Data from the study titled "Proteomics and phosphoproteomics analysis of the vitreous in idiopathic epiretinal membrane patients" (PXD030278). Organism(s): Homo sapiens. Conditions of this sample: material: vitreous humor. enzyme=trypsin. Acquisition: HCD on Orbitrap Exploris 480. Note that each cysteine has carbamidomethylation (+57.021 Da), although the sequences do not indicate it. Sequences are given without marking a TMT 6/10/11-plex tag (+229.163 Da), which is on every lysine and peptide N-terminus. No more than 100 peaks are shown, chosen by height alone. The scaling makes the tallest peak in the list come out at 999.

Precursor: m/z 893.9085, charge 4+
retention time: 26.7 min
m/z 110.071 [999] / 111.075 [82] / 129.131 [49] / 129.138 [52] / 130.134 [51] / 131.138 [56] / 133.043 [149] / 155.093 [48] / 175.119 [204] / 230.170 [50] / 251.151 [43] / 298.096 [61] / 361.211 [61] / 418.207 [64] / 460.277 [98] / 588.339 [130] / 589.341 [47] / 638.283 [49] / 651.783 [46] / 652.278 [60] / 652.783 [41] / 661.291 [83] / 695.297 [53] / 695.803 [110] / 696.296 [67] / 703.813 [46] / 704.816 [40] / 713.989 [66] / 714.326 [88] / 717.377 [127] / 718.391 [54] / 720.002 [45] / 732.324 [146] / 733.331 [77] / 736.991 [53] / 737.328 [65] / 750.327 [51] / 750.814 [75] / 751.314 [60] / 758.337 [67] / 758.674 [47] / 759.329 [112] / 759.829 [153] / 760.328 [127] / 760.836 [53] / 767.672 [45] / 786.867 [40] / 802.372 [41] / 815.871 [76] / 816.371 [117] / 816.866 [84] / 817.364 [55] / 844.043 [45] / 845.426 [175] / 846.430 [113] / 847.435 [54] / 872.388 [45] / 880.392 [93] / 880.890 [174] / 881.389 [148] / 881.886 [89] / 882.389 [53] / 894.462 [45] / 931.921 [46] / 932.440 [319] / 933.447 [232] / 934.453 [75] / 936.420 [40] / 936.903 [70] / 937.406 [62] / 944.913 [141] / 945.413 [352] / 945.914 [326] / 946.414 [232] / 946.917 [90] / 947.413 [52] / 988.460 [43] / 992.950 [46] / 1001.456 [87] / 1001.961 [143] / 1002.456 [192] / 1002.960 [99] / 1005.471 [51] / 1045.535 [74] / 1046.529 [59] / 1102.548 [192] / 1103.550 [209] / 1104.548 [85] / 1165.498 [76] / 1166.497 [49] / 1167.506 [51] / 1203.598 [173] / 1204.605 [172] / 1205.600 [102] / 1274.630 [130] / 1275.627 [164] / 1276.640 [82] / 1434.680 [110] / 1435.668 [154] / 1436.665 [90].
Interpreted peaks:
175.12 → y1 +R
418.21 → y3 +QD
661.29 → y5 +NE
732.32 → y6 +A
932.44 → y8 +SL
1045.54 → y9 +I
1102.55 → y10 +G
1203.60 → y11 +T
1274.63 → y12 +A
1434.68 → y13 +C
361.21 → b1 +M
460.28 → b2 +V
588.34 → b3 +Q
717.38 → b4 +E
1005.47 → b6 +QC
1165.50 → b7 +C
651.78 → b8++ +H
695.30 → b9++ +S
759.33 → b10++ +Q
815.87 → b11++ +L
880.39 → b12++ +E
944.91 → b13++ +E
1001.46 → b14++ +L
750.33 → b10-H2O++
750.81 → b10-NH3++
992.95 → b14-NH3++
251.15 → internal LH
298.10 → internal CH
110.07 → imm(H)
133.04 → imm(C(cam))
230.17 → intact tag
129.13 → reporter
129.14 → reporter
130.13 → reporter
131.14 → reporter
111.08 → imm(H) isotope
589.34 → b3 isotope
733.33 → y6 isotope
751.31 → b10-NH3++ isotope
759.83 → b10++ isotope
760.33 → b10++ 2nd isotope
760.84 → b10++ 3rd isotope
816.37 → b11++ isotope
816.87 → b11++ 2nd isotope
817.36 → b11++ 3rd isotope
880.89 → b12++ isotope
881.39 → b12++ 2nd isotope
881.89 → b12++ 3rd isotope
933.45 → y8 isotope
934.45 → y8 2nd isotope
1001.96 → b14++ isotope
1002.46 → b14++ 2nd isotope
1002.96 → b14++ 3rd isotope
1103.55 → y10 isotope
1104.55 → y10 2nd isotope
1166.50 → b7 isotope
1167.51 → b7 2nd isotope
1204.61 → y11 isotope
1205.60 → y11 2nd isotope
1275.63 → y12 isotope
1276.64 → y12 2nd isotope
Rank 1: MVQEQCCHSQLEELHCATGISLANEQDR [99%]
PTMs: only the fixed ones; Mass error: -1.9 ppm; Explained intensity: 69%; Backbone bonds with an ion: 23 of 27; Source protein: Fibulin-1 (FBLN1, P23142); Organism: Homo sapiens